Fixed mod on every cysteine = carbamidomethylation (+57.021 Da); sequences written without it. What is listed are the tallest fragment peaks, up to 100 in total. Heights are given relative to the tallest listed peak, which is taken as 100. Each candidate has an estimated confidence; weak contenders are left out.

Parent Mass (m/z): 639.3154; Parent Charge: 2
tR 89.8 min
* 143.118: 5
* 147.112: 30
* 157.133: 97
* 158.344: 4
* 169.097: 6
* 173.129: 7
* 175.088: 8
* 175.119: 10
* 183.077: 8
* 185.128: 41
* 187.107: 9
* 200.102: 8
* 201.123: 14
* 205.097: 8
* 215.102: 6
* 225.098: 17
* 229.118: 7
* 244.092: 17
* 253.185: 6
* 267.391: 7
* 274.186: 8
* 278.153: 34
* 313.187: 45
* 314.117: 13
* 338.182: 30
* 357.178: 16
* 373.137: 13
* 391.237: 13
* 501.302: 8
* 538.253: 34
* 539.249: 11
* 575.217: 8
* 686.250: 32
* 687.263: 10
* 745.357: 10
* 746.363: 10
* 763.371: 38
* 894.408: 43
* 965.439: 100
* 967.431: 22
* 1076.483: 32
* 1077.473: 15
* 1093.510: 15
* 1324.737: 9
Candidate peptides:
1. ALQAMENEIMK - 0.99
Mods: none | Precursor mass error: +0.5 ppm | Share of listed intensity explained: 66% | Backbone bonds with an ion: 7 of 10 | Species: Bdellovibrio bacteriovorus | Observed mass: 1276.616 Da | Order not fixed by the main ion series: A1-L2, E6-E8
Labelled peaks: y1 = 147.11, y2 = 278.15, y3 = 391.24, y6 = 763.37, y7 = 894.41, y8 = 965.44, y9 = 1093.51, b2 = 185.13, b3 = 313.19, y6-H2O = 745.36, y9-NH3 = 1076.48, y9-H2O++ = 538.25, a2 = 157.13, internal-QA = 200.10, internal-EN = 244.09, internal-NEI = 357.18, internal-ENE = 373.14

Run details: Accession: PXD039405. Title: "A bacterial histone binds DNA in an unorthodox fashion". Protease used: trypsin. Method used for fragmentation: HCD.